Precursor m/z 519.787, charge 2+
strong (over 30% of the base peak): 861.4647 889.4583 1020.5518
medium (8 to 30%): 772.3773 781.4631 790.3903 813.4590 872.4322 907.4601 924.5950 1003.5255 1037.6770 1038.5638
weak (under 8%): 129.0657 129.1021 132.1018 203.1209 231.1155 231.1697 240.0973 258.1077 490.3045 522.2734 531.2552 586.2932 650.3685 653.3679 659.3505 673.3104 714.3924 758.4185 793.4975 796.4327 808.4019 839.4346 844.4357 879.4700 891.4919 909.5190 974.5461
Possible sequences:
  EQKYKMVL, probability 99%
Formula: C47H79N11O13S | Theoretical neutral mass: 1037.5580 Da | Backbone bonds with an ion: 6 of 7 | Protein match: Centromere-associated protein E (CENPE, Q02224) | Protein's organism: Homo sapiens | Order taken from the database: K5-M6
Identified fragments: 889.46 [b7-H2O+]; 1038.56 [p+]; 790.39 [b6-H2O+]; 781.46 [y6+]; 907.46 [b7+]; 659.35 [b5-H2O+]; 653.37 [y5+]; 231.17 [y2+]; 531.26 [b4-H2O+]; 132.10 [y1+]; 240.10 [b2-H2O+]; 490.30 [y4+]; 879.47 [a7+]; 808.40 [b6+]; 522.27 [YKMV internal]; 258.11 [b2+]; 909.52 [y7+]

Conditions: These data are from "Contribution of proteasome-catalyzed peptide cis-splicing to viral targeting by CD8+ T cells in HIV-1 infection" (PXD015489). Species sampled: Homo sapiens. Sample details: strain: C8166; material: T cell line cells; treatment: HIV-1 IIIB infection; extract: HLA class I-bound peptides (W6/32 immunoprecipitation). Digestion enzyme: none used. MS/MS acquired on Orbitrap Fusion Lumos.